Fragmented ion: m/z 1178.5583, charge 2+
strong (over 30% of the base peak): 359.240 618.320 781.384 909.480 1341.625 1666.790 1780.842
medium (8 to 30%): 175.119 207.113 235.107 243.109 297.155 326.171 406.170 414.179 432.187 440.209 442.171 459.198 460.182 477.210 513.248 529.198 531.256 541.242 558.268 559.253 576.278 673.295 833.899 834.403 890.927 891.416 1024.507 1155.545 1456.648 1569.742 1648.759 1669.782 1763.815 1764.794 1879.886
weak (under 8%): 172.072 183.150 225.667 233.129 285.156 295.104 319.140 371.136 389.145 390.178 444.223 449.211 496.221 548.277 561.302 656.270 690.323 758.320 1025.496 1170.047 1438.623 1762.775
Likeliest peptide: SFGNAVNPLDWMDKYGSDALR
How sure: 99%
Close rivals: none found
PTMs: none | Formula: C104H154N28O33S | Precursor mass error: +2.8 ppm | Share of listed intensity explained: 78% | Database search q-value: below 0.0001 | Species: Streptomyces peucetius | Residues whose order the peaks leave open: S1-F2, G3-N4, S17-D18, A19-L20
Assigned peaks:
175.119 y1
359.240 y3
561.302 y5
618.320 y6
781.384 y7
909.480 y8
1024.507 y9
1155.545 y10
1341.625 y11
1456.648 y12
1569.742 y13
1666.790 y14
833.899 y14²⁺
1780.842 y15
890.927 y15²⁺
1879.886 y16
235.107 b2
406.170 b4
477.210 b5
576.278 b6
690.323 b7
1763.815 y15-NH3
389.145 b4-NH3
459.198 b5-H2O
460.182 b5-NH3
558.268 b6-H2O
559.253 b6-NH3
673.295 b7-NH3
207.113 a2
449.211 a5
1170.047 p-NH3²⁺
172.072 int. GN
243.109 int. GNA
285.156 int. NAV
319.140 int. FGN
326.171 int. PLD
390.178 int. FGNA
758.320 int. PLDWMD
834.403 y14²⁺ 13C

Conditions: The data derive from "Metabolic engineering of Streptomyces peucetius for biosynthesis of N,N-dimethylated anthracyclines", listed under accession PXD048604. Sample source (organism): Streptomyces peucetius subsp. caesius. Digestion: trypsin. These are HCD spectra acquired on Q Exactive HF.